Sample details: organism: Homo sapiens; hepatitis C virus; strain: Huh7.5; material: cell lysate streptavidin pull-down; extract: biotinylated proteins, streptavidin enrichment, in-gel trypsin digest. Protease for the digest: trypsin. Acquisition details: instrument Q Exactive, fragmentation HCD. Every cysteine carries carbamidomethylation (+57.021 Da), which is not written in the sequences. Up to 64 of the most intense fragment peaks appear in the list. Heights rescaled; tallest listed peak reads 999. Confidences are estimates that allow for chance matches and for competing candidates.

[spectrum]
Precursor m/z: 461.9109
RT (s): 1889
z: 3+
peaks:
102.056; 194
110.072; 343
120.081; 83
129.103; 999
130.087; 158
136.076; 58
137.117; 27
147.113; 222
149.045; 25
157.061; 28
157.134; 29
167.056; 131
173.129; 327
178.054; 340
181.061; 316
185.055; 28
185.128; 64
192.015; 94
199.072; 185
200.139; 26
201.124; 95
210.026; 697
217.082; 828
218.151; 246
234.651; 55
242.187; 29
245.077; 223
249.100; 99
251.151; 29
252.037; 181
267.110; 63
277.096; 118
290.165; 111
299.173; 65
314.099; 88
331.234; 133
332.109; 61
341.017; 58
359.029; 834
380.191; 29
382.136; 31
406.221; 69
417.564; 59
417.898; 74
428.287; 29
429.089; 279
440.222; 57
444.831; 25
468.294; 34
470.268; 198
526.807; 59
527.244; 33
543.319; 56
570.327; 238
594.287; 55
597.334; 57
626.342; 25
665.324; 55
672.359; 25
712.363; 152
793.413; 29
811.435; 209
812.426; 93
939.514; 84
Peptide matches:
* DESLKVDEHLAK, 0.99
Modified residues: none; Theoretical neutral mass: 1382.7042 Da; Precursor mass error: +4.8 ppm; Order not shown by the fragments: D1-E2
Labelled peaks: 102.056 [imm E]; 110.072 [imm H]; 129.103 [y(1)-H2O]; 130.087 [y(1)-NH3]; 147.113 [y(1)]; 200.139 [y(2)-H2O]; 201.124 [y(2)-NH3]; 217.082 [a(2)]; 218.151 [y(2)]; 234.651 [y(4)^2+]; 245.077 [b(2)]; 290.165 [y(5)-H2O^2+]; 299.173 [y(5)^2+]; 314.099 [b(3)-H2O]; 331.234 [y(3)]; 332.109 [b(3)]; 380.191 [internal EHL]; 382.136 [internal DEH]; 406.221 [y(7)^2+]; 428.287 [internal SLKV]; 468.294 [y(4)]; 470.268 [y(8)^2+]; 526.807 [y(9)^2+]; 527.244 [b(9)^2+]; 570.327 [y(10)^2+]; 597.334 [y(5)]; 626.342 [y(11)-NH3^2+]; 672.359 [b(6)]; 712.363 [y(6)]; 811.435 [y(7)]